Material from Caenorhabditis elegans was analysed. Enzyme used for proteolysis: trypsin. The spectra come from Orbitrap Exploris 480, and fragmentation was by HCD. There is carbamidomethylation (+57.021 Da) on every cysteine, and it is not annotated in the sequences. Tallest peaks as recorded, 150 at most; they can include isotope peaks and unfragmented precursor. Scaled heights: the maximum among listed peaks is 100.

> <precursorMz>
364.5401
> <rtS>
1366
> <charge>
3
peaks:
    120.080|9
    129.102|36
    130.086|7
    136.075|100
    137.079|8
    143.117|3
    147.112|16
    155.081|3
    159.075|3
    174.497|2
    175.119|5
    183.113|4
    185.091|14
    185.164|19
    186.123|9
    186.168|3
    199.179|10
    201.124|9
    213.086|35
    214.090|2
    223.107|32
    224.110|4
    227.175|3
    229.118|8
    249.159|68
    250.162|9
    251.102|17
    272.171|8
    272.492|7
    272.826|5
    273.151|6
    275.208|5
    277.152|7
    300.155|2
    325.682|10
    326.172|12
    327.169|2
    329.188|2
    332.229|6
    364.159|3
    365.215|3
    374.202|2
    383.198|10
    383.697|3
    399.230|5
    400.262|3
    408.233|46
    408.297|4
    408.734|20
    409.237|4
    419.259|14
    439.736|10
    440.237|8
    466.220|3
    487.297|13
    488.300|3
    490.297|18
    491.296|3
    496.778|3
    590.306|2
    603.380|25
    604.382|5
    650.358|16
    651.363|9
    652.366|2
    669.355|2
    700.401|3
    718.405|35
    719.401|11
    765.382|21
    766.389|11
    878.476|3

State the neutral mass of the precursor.
A neutral mass of 1090.598 Da follows from (m/z − 1.00728) × 3.

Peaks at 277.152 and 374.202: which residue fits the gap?
Between the peaks lies a gap of 97.050, matching proline (P), for which the residue mass is 97.053.

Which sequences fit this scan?
1) YIPDLASGKK [firm, 99%]

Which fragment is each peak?
147.11 = y1 | 275.21 = y2 | 332.23 = y3 | 419.26 = y4 | 490.30 = y5 | 603.38 = y6 | 718.41 = y7 | 408.23 = y8^2 | 272.49 = y8^3 | 277.15 = b2 | 374.20 = b3 | 129.10 = y1-18 | 130.09 = y1-17 | 700.40 = y7-18 | 399.23 = y8-18^2 | 249.16 = a2 | 159.08 = int(AS) | 185.09 = int(PD-28) | 186.12 = int(GK) | 201.12 = int(DL-28) | 213.09 = int(PD) | 229.12 = int(DL) | 300.16 = int(DLA) | 326.17 = int(IPD) | 136.08 = immonium Y | 137.08 = immonium Y+i | 214.09 = int(PD)+i | 250.16 = a2+i | 272.83 = y8^3+i | 408.73 = y8^2+i | 409.24 = y8^2+2i | 491.30 = y5+i | 604.38 = y6+i